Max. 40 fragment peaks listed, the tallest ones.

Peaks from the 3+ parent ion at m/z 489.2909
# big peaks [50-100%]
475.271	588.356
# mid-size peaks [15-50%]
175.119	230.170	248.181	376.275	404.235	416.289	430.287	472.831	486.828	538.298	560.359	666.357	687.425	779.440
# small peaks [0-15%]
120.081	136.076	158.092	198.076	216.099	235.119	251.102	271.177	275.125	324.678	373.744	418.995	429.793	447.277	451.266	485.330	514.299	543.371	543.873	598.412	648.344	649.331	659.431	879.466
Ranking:
1. (+229.16)-SSALVIQSYIR | 0.99
Modified residues: a TMT 6/10/11-plex tag on the N-terminus
Molecular formula: C63[13C]4H113N16[15N]O19
Calculated monoisotopic mass: 1464.8503 Da
Share of listed intensity explained: 67%
Backbone bonds with an ion: 8 of 10
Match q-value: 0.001
Taxon: Homo sapiens
Precursor neutral mass: 1464.851 Da
Fragment ions:
Imm-Y: 136.08
y1-NH3: 158.09
y1: 175.12
internal QS: 216.10
cleaved tag: 230.17
internal SY: 251.10
y2-NH3: 271.18
y5-H2O^2: 324.68
b2: 404.24
a3: 447.28
y3: 451.27
b3: 475.27
y4: 538.30
a4: 560.36
b4: 588.36
y5-H2O: 648.34
y5-NH3: 649.33
a5: 659.43
y5: 666.36
b5: 687.43
y6: 779.44

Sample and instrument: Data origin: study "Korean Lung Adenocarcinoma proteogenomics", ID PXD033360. The sample is from Homo sapiens. The sample: material: lung tissue; clinical group: never-smoker lung adenocarcinoma without EGFR or ALK alteration; extract: tryptic peptides, high-pH reversed-phase fraction, global proteome; fraction: 13. Protein cleavage by trypsin. Instrument used: Q Exactive. Fragmentation used: HCD.